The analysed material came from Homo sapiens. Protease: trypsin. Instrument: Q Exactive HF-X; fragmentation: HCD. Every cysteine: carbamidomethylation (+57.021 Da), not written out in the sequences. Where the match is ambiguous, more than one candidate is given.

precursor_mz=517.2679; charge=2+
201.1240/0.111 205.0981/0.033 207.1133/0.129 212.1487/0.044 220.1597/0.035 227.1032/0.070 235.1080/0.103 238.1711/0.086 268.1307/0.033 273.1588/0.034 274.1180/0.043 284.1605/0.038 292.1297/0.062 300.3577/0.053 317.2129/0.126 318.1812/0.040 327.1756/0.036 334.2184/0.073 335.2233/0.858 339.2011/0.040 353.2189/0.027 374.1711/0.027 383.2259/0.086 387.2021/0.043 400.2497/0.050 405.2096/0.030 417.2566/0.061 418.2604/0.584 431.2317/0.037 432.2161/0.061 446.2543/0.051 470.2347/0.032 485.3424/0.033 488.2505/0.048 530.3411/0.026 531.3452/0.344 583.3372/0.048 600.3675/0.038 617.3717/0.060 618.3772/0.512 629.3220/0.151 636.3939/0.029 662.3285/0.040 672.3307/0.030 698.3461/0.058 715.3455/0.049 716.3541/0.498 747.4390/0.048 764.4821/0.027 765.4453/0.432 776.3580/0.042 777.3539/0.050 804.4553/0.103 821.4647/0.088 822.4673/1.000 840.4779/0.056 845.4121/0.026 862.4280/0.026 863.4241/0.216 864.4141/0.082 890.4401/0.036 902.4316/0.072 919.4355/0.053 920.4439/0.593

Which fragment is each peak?
238.1711: y(2)
335.2233: y(3)
629.3220: y(5)
716.3541: y(6)
863.4241: y(7)
432.2161: y(7)++
920.4439: y(8)
318.1812: b(3)
405.2096: b(4)
220.1597: y(2)-H2O
317.2129: y(3)-H2O
418.2604: y(4)-H3PO4
531.3452: y(5)-H3PO4
618.3772: y(6)-H3PO4
698.3461: y(6)-H2O
765.4453: y(7)-H3PO4
845.4121: y(7)-H2O
383.2259: y(7)-H3PO4++
822.4673: y(8)-H3PO4
902.4316: y(8)-H2O
387.2021: b(4)-H2O
201.1240: int. SL
205.0981: int. GF
207.1133: int. FS-CO
235.1080: int. FS
274.1180: int. GFS-H2O
292.1297: int. GFS

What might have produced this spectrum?
LGFSLT[Phospho]PSK[Label:2H(4)]
Estimated confidence: confident
Close rivals: none found

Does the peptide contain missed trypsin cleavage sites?
There are none.